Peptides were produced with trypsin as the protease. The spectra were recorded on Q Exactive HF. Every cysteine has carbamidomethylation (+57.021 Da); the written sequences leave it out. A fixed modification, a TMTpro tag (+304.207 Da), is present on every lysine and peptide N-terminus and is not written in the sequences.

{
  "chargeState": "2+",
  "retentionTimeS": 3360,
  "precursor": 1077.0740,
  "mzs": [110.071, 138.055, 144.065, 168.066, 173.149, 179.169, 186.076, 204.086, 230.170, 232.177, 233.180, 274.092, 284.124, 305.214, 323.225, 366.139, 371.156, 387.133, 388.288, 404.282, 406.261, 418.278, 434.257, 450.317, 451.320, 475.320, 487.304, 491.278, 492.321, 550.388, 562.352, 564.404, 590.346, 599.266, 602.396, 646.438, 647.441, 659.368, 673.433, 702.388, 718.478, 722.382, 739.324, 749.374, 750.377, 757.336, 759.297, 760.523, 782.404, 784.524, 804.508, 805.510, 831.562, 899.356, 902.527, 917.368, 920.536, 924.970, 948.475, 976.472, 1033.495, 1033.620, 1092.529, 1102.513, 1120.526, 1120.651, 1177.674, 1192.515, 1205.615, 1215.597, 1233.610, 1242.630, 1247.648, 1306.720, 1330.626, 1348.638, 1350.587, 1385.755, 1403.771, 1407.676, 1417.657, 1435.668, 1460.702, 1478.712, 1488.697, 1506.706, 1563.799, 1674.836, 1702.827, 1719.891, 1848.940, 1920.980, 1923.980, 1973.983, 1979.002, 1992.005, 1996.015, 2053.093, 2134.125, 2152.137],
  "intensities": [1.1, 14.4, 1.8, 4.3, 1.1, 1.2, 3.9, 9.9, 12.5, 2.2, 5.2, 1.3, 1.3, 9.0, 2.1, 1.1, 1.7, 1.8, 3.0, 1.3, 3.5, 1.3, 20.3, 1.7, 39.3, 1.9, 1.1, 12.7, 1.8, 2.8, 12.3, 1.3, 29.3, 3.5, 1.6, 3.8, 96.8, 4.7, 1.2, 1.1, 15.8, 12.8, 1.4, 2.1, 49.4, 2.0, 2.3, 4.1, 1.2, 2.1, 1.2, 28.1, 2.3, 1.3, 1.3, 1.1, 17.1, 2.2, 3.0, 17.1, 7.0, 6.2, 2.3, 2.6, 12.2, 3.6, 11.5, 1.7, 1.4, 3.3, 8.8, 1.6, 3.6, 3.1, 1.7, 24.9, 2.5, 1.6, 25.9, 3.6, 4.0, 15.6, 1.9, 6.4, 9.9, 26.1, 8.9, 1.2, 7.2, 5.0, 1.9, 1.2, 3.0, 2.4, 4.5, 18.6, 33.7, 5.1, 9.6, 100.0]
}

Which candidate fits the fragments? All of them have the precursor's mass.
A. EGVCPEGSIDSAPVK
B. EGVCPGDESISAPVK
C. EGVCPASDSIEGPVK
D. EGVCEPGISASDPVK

The peptide is EGVCPEGSIDSAPVK (A). Per candidate, the matched b and y ions number 27 for A, 19 for B, 17 for C and 20 for D.

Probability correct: 99%
Peak annotations: int. PEG = 284.124, tag ion = 305.214, int. PEGS = 371.156, int. CPE = 387.133, a1 = 406.261, b1 = 434.257, y1 = 451.320, b2 = 491.278, y2 = 550.388, a3 = 562.352, b3 = 590.346, int. PEGSID = 599.266, y3 = 647.441, y11(2+) = 702.388, y4 = 718.478, a4 = 722.382, b4 = 750.377, y12(2+) = 782.404, y5 = 805.510, y6-H2O = 902.527, y6 = 920.536, a6 = 948.475, b6 = 976.472, b7 = 1033.495, y7 = 1033.620, a8 = 1092.529, b8-H2O = 1102.513, b8 = 1120.526, y8 = 1120.651, y9 = 1177.674, a9 = 1205.615, b9-H2O = 1215.597, b9 = 1233.610, y10 = 1306.720, b10-H2O = 1330.626, b10 = 1348.638, y11-H2O = 1385.755, y11 = 1403.771, a11 = 1407.676, b11-H2O = 1417.657, b11 = 1435.668, a12 = 1478.712, b12-H2O = 1488.697, b12 = 1506.706, y12 = 1563.799, a14 = 1674.836, b14 = 1702.827, y14 = 1719.891